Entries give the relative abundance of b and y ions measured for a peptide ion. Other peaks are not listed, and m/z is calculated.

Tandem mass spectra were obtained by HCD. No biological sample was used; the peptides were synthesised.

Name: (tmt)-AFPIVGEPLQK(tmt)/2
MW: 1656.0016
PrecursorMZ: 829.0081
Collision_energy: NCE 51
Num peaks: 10
301.207 100 b1
376.276 16 y1
448.276 46 b2
504.334 9 y2
545.328 8 b3
617.418 3 y3
658.413 7 b4
714.471 6 y4
757.481 1 b5
814.502 1 b6

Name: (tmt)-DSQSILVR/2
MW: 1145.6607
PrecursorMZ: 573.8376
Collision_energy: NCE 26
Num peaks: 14
175.119 100 y1
274.187 5 y2
345.197 39 b1
387.271 4 y3
432.229 4 b2
500.355 3 y4
560.288 7 b3
587.388 5 y5
647.320 21 b4
715.446 4 y6
760.404 45 b5
802.478 42 y7
873.488 65 b6
972.556 66 b7

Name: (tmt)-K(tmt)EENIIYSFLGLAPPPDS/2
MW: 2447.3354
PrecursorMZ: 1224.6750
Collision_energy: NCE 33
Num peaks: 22
318.130 13 y3
415.182 54 y4
512.235 100 y5
583.272 4 y6
587.428 2 b1
716.471 2 b2
791.948 10 b9 2+
845.513 2 b3
848.490 12 b10 2+
877.000 34 b11 2+
933.542 7 b12 2+
959.556 3 b4
969.061 5 b13 2+
1072.640 5 b5
1185.724 7 b6
1348.788 4 b7
1435.820 2 b8
1582.888 1 b9
1695.972 2 b10
1752.994 2 b11
1866.078 3 b12
1937.115 4 b13

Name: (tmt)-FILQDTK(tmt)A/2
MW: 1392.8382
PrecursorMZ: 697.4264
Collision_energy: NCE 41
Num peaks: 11
377.239 57 b1
447.313 12 y2
490.323 100 b2
548.361 41 y3
603.407 48 b3
663.387 15 y4
731.465 15 b4
791.446 51 y5
846.492 29 b5
904.530 36 y6
1017.614 8 y7

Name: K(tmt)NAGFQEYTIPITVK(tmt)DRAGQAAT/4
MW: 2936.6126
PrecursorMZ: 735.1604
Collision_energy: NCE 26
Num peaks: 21
272.176 3 b3 2+
374.221 6 b5 2+
438.250 6 b6 2+
472.308 3 b2
502.772 19 b7 2+
543.345 6 b3
584.303 6 b8 2+
600.367 19 b4
634.827 8 b9 2+
674.358 3 y7
730.425 8 y12 2+
747.435 14 b5
778.952 100 y13 2+
780.092 3 y19 3+
835.494 14 y14 2+
875.494 6 b6
886.017 33 y15 2+
967.549 28 y16 2+
1004.536 3 b7
1032.070 22 y17 2+
1096.100 6 y18 2+

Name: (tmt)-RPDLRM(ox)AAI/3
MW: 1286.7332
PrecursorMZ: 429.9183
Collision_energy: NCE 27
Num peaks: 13
132.102 21 y1
193.639 10 b1 2+
203.139 7 y2
299.679 100 b3 2+
356.221 5 b4 2+
386.271 2 b1
434.272 7 b5 2+
451.742 2 y8 2+
543.308 2 b7 2+
577.313 2 y5
578.827 8 b8 2+
690.397 10 y6
902.476 1 y8